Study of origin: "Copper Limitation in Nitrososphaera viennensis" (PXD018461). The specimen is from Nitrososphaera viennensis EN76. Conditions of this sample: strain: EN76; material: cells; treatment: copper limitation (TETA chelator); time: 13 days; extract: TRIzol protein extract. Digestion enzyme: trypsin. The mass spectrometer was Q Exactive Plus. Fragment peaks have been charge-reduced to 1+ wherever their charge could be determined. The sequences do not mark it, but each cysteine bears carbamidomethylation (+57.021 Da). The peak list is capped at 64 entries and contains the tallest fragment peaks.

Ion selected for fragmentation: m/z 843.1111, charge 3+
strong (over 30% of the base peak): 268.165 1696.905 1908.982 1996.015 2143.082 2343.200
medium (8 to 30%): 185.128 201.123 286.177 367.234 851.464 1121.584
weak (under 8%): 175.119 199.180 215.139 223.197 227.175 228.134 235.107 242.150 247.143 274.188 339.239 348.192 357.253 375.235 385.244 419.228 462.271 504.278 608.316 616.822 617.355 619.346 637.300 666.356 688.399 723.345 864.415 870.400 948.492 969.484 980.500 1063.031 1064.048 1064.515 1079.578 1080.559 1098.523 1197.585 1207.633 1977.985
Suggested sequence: AITVFSPDGRLYQVEYAIETVR (prob. 0.99)
Calculated monoisotopic mass: 2526.3118 Da
Matched intensity: 88%
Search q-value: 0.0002
From protein: Proteasome subunit alpha (psmA1, A0A060HMB0)
Position in protein: 11-32
Order not shown by the fragments: A1-I2, P7-D8, G9-Y12, A17-I18
Assignments:
175.119	y1
185.128	b2
201.123	TV internal
215.139	IT internal
228.134	QV internal
235.107	FS internal
247.143	VF internal
268.165	b3-H2O
274.188	y2
286.177	b3
348.192	TVF internal
357.253	a4
367.234	b4-H2O
375.235	y3
385.244	b4
504.278	y4
619.346	b6
688.399	y6
851.464	y7
980.500	y8
1063.031	y18-H2O++
1079.578	y9
1121.584	y19++
1207.633	y10
1696.905	y14
1908.982	y16
1996.015	y17
2143.082	y18
2343.200	y20